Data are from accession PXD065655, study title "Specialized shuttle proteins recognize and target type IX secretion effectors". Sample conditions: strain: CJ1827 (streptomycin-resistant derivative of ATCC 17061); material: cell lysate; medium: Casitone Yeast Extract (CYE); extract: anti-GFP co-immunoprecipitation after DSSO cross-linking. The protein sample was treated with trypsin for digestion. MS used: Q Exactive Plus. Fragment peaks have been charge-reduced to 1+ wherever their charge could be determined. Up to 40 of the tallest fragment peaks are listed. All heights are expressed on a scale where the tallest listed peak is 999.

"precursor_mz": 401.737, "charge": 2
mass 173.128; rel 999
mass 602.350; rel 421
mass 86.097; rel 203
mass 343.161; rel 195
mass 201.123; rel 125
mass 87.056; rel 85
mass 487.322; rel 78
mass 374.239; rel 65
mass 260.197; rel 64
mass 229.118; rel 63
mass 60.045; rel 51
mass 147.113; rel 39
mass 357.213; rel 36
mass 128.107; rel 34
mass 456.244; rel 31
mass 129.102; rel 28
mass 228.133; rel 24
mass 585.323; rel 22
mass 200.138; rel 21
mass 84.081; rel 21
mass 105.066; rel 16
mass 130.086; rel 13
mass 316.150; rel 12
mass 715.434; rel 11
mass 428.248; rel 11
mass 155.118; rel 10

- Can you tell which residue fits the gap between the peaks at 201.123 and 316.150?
  Gap: 115.027 | Match: aspartate (D) | Residue mass: 115.027

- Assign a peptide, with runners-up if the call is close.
  * SIDLNLK | 0.99

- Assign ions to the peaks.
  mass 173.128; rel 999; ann a2
mass 602.350; rel 421; ann y5
mass 86.097; rel 203; ann imm L/I
mass 343.161; rel 195; ann DLN internal
mass 201.123; rel 125; ann b2
mass 87.056; rel 85; ann imm N
mass 487.322; rel 78; ann y4
mass 374.239; rel 65; ann y3
mass 260.197; rel 64; ann y2
mass 229.118; rel 63; ann ID internal
mass 60.045; rel 51; ann a1
mass 147.113; rel 39; ann y1
mass 357.213; rel 36; ann y3-NH3
mass 128.107; rel 34; ann ?
mass 456.244; rel 31; ann IDLN internal
mass 129.102; rel 28; ann y1-H2O
mass 228.133; rel 24; ann LN internal
mass 585.323; rel 22; ann y5-NH3
mass 200.138; rel 21; ann LN-CO internal
mass 84.081; rel 21; ann imm K-NH3
mass 105.066; rel 16; ann ?
mass 130.086; rel 13; ann y1-NH3
mass 316.150; rel 12; ann b3
mass 715.434; rel 11; ann y6
mass 428.248; rel 11; ann ?
mass 155.118; rel 10; ann ?

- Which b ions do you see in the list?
  b2 and b3.

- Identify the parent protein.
  Type IX secretion system membrane protein PorP/SprF (BKM63_09380, A0A1J7BT27), residues 229 to 235; number of other genes with the same peptide: 1.